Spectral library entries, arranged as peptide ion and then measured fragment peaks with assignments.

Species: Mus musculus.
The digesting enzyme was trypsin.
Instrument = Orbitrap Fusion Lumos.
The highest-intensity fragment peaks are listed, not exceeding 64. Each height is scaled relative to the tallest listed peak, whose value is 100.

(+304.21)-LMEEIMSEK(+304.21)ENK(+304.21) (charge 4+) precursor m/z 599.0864
110.071|9;
120.081|20;
136.076|15;
159.092|6;
166.086|6;
173.128|4;
175.119|3;
202.082|4;
207.113|4;
230.077|9;
230.170|13;
232.177|8;
238.122|17;
241.082|4 (int. EE-H2O);
254.077|4;
259.092|4 (int. EE);
272.088|5;
305.214|37 (tag ion);
317.109|4;
323.225|8;
325.154|18;
335.139|5;
353.149|5;
388.288|24;
390.303|11 (a1);
393.140|3;
404.283|4;
418.298|40 (b1);
419.156|5;
435.151|4;
442.273|5;
451.320|42 (y1);
475.320|3;
519.310|3;
521.346|3 (a2);
549.339|34 (b2);
550.388|7;
562.352|5 (int. EK(+304.21));
565.363|14 (y2);
634.340|5;
649.384|6 (int. SEK(+304.21));
650.387|9 (a3);
677.380|4 (y3-NH3);
678.381|50 (b3);
691.358|15;
694.405|8 (y3);
710.368|6;
776.447|6;
779.428|21 (a4);
804.442|16;
807.423|100 (b4);
847.427|14;
892.513|4 (a5);
920.507|18 (b5);
946.495|5;
966.574|5;
986.547|3;
1074.553|4;
1126.707|10 (y4);
1182.647|8;
1186.658|7;
1342.782|13 (y6);
1375.681|5;
1473.822|4 (y7)
ID confidence: 0.99

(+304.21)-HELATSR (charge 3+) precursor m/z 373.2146
110.071|87 (imm H);
112.087|12 (imm R-NH3);
113.071|5;
115.086|15;
116.070|11;
119.049|6;
120.069|5;
120.081|7;
136.076|87;
140.082|5;
147.044|8;
155.081|5;
158.092|27 (y1-NH3);
173.092|5;
175.119|72 (y1);
181.097|11;
185.128|6;
189.087|4;
197.128|5;
207.141|8;
207.643|100;
215.139|9;
221.640|34 (b1²⁺);
230.170|14;
235.119|5;
242.113|5;
245.124|17 (y2-NH3);
248.194|8;
255.145|13;
262.151|13 (y2);
272.171|17;
285.009|50;
286.161|11 (b2²⁺);
287.006|89;
301.059|12;
303.202|10;
305.214|58 (tag ion);
323.225|6;
346.172|8 (y3-NH3);
355.069|7;
357.067|19;
362.236|5;
363.198|15 (y3);
388.288|9;
389.204|5;
406.261|12;
414.278|28 (a1);
416.225|7 (y4-H2O);
417.208|4 (y4-NH3);
434.235|45 (y4);
442.273|50 (b1);
451.320|59;
503.354|6;
547.319|22 (y5);
557.304|10;
564.355|5;
565.359|7;
571.315|9 (b2);
574.308|5;
575.339|6;
658.349|5 (y6-H2O);
676.362|12 (y6);
802.392|5;
916.473|13
ID confidence: 0.99

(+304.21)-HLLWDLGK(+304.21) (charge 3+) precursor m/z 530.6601
110.071|2 (imm H);
120.081|6;
136.076|3;
141.102|3;
159.092|31 (imm W);
175.119|4;
175.128|2;
175.192|5;
176.195|6;
177.199|9;
199.181|2;
201.123|3;
207.643|9;
221.640|18 (b1²⁺);
229.202|2;
230.170|8;
230.206|5;
231.209|6;
248.194|2;
272.173|2;
285.087|8;
302.114|7 (int. WD);
304.283|2;
305.215|11 (tag ion);
305.286|5;
307.293|7;
333.281|3;
335.288|3;
364.304|2;
365.308|9;
367.215|3;
367.314|10;
388.288|3;
405.769|3;
414.279|17 (a1);
415.198|4 (int. LWD);
418.298|3;
441.271|4;
442.273|100 (b1);
451.320|18 (y1);
498.377|6;
502.331|4;
508.341|54 (y2);
523.320|4;
527.363|12 (a2);
532.305|8;
555.357|76 (b2);
564.404|2;
586.289|3;
618.354|2;
621.425|23 (y3);
640.447|10 (a3);
651.379|3;
668.441|31 (b3);
679.373|10;
700.373|6;
736.452|23 (y4);
792.457|2;
799.441|4;
840.490|2;
922.530|8 (y5);
969.548|21 (b5);
1431.674|4;
1434.683|6
ID confidence: 0.99